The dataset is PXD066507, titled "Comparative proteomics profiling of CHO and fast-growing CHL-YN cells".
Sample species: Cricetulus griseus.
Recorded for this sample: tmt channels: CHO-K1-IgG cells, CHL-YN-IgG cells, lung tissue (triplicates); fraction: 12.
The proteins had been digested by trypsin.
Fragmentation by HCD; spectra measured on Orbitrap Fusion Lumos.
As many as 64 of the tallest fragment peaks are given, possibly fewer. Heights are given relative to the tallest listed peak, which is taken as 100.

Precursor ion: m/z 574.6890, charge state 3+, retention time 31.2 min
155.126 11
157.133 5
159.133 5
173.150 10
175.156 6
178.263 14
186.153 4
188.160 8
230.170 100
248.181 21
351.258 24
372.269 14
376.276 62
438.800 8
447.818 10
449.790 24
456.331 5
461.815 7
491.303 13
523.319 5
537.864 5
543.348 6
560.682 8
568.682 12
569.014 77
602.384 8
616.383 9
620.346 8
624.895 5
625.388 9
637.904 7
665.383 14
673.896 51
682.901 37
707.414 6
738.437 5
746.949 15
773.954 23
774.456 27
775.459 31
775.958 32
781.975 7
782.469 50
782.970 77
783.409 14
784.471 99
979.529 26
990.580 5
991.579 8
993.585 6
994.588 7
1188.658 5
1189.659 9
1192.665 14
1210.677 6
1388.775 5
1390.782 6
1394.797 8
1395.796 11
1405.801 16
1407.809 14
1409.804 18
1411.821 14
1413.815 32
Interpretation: [TMT6plex]-K[TMT6plex]RPVYEDK[TMT6plex]
Assignment confidence: 0.99
PTMs: a TMT 6/10/11-plex tag on the N-terminus, a TMT 6/10/11-plex tag on K1 and a TMT 6/10/11-plex tag on K8
Formula: C70[13C]12H135N16[15N]3O20
Monoisotopic mass: 1721.0444 Da
Precursor error: +0.4 ppm
Organism: Cricetulus griseus
Precursor neutral mass: 1721.045 Da
Residues the ladder does not order: K1-R2, P3-V4
Fragment matches:
m/z 230.170: intact tag
m/z 372.269: b2++
m/z 376.276: y1
m/z 461.815: b4-NH3++
m/z 491.303: y2
m/z 543.348: b5-NH3++
m/z 568.682: precursor-H2O+++
m/z 569.014: precursor-NH3+++
m/z 616.383: b6++
m/z 620.346: y3
m/z 665.383: b7-NH3++
m/z 673.896: b7++
m/z 783.409: y4
m/z 979.529: y6